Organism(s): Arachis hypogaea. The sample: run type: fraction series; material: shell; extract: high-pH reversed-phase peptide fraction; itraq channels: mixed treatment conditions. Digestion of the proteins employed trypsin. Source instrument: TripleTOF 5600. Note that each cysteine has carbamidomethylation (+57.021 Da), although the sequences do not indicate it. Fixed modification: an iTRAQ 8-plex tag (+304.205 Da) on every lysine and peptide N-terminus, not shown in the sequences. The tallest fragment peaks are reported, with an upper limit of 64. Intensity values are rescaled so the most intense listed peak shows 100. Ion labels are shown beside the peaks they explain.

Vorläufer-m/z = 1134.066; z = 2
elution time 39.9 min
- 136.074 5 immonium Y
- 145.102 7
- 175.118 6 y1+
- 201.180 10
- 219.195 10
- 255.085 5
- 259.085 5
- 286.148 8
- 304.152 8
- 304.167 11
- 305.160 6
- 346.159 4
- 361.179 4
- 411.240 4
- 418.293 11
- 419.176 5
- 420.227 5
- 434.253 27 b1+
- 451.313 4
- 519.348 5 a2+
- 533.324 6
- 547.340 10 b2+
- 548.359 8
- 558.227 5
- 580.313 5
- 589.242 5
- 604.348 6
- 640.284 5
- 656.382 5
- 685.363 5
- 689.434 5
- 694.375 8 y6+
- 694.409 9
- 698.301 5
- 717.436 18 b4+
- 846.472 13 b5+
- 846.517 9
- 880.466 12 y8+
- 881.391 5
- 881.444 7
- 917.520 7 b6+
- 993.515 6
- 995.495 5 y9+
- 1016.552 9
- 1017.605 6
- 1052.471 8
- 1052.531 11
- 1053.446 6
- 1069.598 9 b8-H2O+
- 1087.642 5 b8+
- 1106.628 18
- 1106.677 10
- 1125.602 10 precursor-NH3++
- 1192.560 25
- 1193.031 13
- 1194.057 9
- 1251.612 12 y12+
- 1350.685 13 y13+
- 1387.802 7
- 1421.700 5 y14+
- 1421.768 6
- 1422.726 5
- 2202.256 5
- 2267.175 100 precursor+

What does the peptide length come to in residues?
Number of residues: 19.

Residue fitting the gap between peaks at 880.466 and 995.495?
The gap comes to 115.029. The residue that fits is aspartate (D), residue mass 115.027.

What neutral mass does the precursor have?
In daltons, 2266.117, from (m/z − 1.00728) × 2.

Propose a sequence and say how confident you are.
ELGIEAVAQGDADLVSYGR, probability 99%